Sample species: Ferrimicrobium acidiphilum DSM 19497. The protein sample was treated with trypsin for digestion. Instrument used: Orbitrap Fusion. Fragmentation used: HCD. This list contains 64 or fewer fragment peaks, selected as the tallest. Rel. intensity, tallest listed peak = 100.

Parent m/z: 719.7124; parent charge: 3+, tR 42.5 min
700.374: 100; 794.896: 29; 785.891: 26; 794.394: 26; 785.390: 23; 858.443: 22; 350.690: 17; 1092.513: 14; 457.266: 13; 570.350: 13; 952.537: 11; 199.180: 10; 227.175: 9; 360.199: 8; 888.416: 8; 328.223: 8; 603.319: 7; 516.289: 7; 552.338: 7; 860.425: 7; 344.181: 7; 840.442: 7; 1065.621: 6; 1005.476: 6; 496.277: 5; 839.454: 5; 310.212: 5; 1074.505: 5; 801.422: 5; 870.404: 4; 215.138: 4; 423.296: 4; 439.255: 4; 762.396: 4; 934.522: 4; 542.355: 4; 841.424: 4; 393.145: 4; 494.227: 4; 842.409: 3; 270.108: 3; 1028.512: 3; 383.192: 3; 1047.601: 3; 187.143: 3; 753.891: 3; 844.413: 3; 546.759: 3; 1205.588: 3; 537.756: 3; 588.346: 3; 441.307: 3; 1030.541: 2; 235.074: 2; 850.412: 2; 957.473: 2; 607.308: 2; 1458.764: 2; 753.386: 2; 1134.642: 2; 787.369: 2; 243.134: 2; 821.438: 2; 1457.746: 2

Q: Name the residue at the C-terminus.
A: Arginine, R.

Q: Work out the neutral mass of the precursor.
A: 2156.115 Da; that is (m/z − 1.00728) times 3.

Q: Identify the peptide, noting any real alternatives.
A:
  ILTLEPGDLLSM(+15.99)GTPSGVGAGR: 0.99

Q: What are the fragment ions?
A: internal LT-CO 187.143, a2 199.180, internal LT 215.138, b2 227.175, internal SM(+15.99) 235.074, internal LE 243.134, internal PGD 270.108, b3-H2O 310.212, b3 328.223, internal TLE 344.181, y8^2+ 350.690, y4 360.199, internal PGDL 383.192, internal SM(+15.99)GT 393.145, b4-H2O 423.296, b4 441.307, internal LTLE 457.266, internal PGDLL 496.277, y6 516.289, y12-H2O^2+ 537.756, a5 542.355, y12^2+ 546.759, b5-H2O 552.338, b5 570.350, y7 603.319, y8 700.374, y17-CH4SO^2+ 762.396, y17-H2O^2+ 785.390, y17-H2O^2+ isotope 785.891, y17^2+ 794.394, y17^2+ isotope 794.896, y9 801.422, b8-H2O 821.438, b8 839.454, y10-NH3 841.424, y10 858.443, b9-H2O 934.522, b9 952.537, y20-NH3^2+ 957.473, y11 1005.476, y12-CH4SO 1028.512, b10-H2O 1047.601, b10 1065.621, y12-H2O 1074.505, y12 1092.513, b11-H2O 1134.642, y13 1205.588, b14 1457.746

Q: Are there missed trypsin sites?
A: No missed cleavages.

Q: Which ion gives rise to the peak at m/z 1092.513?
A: Identity of m/z 1092.513: y12 - the last 12 residues (SMGTPSGVGAGR), charge 1+.